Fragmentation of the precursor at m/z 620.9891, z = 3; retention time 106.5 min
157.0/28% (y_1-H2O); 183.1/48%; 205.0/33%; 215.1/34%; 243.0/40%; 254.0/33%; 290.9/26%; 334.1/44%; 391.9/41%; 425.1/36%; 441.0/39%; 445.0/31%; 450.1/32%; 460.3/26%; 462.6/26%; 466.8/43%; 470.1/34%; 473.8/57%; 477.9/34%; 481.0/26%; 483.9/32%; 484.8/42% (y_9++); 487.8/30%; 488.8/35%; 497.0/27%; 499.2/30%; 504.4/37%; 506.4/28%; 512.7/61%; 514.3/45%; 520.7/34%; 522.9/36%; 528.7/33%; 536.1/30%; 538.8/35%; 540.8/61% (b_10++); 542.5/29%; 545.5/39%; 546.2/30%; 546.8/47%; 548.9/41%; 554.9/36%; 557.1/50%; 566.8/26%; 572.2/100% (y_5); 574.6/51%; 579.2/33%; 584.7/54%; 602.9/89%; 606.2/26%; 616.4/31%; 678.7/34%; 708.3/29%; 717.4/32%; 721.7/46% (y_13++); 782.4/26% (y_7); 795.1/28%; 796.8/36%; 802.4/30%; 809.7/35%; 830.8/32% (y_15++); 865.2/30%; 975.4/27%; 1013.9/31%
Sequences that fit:
#1 LSAFDVIM(+15.99)GEPIPDKGR | 0.90
Intensity explained: 14%; Cleavages seen: 5 of 16; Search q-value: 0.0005; Protein's organism: Cupriavidus necator; Observed mass: 1859.945 Da; Order not shown by the fragments: L1-S2, A3-F4, D5-M8, G9-E10, P11-I12, P13-R17

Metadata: The biological material was derived from Cupriavidus necator H16. Sample conditions: strain: H16 (ATCC 17699); material: cell pellet; medium: defined minimal medium DSM 55 modified. Digestion of the proteins employed trypsin. For these measurements the instrument was Orbitrap Fusion Lumos. Fragment tolerance: 0.5 m/z.